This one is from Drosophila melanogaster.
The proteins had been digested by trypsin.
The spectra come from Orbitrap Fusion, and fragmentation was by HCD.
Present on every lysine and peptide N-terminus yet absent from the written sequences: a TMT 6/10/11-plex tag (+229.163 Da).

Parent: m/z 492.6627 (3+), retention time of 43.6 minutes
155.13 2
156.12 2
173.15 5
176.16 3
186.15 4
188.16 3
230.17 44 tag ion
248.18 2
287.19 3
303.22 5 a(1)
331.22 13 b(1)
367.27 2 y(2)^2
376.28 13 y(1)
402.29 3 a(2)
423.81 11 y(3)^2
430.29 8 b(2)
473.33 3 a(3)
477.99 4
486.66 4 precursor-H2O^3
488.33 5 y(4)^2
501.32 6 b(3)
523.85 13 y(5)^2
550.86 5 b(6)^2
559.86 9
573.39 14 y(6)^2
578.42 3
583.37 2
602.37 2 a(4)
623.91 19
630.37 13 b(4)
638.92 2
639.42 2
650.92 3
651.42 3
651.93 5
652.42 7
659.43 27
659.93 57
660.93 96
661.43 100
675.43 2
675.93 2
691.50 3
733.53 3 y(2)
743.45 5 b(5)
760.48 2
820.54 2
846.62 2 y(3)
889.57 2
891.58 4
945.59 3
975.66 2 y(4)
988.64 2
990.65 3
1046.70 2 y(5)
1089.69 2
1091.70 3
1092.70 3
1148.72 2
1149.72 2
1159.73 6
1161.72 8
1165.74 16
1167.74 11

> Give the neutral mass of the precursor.
Taking the proton mass 1.00728 off the m/z and then multiplying by 3 gives 1474.966 Da.

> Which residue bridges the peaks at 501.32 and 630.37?
The peaks are 129.05 apart, matching glutamate (E) with residue mass 129.04.

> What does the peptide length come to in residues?
Residues: 7.

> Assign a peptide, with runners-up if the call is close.
1. TVAELKK	99%